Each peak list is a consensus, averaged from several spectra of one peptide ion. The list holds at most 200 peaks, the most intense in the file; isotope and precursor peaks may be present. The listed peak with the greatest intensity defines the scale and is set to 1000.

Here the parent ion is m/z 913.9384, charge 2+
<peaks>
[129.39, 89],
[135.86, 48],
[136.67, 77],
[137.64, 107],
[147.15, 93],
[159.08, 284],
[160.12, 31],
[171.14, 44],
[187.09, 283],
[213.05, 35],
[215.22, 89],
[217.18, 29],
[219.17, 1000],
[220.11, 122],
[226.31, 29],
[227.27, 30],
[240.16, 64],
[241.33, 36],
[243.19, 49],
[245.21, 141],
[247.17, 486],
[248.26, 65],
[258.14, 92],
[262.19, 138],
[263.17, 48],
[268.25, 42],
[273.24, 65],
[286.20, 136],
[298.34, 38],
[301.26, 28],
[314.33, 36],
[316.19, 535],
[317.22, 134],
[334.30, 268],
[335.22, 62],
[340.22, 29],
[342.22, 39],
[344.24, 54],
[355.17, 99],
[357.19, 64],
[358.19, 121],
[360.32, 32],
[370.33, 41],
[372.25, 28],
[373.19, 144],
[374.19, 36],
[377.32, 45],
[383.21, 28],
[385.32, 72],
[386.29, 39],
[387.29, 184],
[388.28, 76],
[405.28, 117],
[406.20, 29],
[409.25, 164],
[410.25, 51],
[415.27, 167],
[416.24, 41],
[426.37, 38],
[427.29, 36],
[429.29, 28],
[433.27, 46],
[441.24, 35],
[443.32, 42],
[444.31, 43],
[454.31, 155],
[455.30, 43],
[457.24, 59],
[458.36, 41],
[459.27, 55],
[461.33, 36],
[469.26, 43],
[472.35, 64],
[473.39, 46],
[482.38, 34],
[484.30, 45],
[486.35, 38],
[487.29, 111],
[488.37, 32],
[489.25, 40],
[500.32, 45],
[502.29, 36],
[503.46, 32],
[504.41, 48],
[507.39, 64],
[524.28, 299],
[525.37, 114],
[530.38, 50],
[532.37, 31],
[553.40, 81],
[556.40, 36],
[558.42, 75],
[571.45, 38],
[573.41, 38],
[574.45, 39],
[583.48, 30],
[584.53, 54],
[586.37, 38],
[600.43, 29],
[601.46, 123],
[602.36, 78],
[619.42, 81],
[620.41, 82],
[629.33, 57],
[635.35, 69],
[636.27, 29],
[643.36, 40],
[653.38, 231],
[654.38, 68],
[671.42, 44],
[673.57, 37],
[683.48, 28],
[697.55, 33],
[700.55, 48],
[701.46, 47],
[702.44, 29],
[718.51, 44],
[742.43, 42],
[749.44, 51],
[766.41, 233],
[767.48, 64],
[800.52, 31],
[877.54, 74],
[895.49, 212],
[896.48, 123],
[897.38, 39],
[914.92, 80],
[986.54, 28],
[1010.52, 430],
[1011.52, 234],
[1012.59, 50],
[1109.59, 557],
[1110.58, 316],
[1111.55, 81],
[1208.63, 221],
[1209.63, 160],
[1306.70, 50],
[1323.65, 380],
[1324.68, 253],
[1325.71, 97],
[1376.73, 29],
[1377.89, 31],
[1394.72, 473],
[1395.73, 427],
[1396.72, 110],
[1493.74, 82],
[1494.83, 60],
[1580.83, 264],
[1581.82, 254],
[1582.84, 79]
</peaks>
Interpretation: FVSVADVVDELEDFDK
Est. probability: 0.99
Close rivals: none close
PTMs: none; Formula: C82H123N17O30; Monoisotopic mass: 1825.8622 Da; Share of listed intensity explained: 61%; Backbone bonds with an ion: 14 of 15
Peak labels: y1 at 147.15, y2 at 262.19, y3 at 409.25, y4 at 524.28, y5 at 653.38, y6 at 766.41, y7 at 895.49, y8 at 1010.52, y9 at 1109.59, y10 at 1208.63, y11 at 1323.65, y12 at 1394.72, y13 at 1493.74, y14 at 1580.83, b2 at 247.17, b3 at 334.30, b4 at 433.27, b5 at 504.41, b6 at 619.42, b7 at 718.51, y2-NH3 at 245.21, y5-H2O at 635.35, y6-NH3 at 749.44, y7-H2O at 877.54, y11-NH3 at 1306.70, y12-H2O at 1376.73, b3-H2O at 316.19, b4-H2O at 415.27, b5-H2O at 486.35, b5-NH3 at 487.29, b6-H2O at 601.46, a2 at 219.17, a4 at 405.28, y3 isotope at 410.25, b4-H2O isotope at 416.24, b5-NH3 isotope at 488.37, y4 isotope at 525.37, y5 isotope at 654.38, y6 isotope at 767.48, y7 isotope at 896.48, y8 isotope at 1011.52, y9 isotope at 1110.58, y10 isotope at 1209.63, y11 isotope at 1324.68, y12-H2O isotope at 1377.89, y12 isotope at 1395.73, y13 isotope at 1494.83, y14 isotope at 1581.82

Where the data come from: Sample source (organism): Zea mays. Fragmentation technique: HCD. Fragment m/z values are accurate only to about 0.5.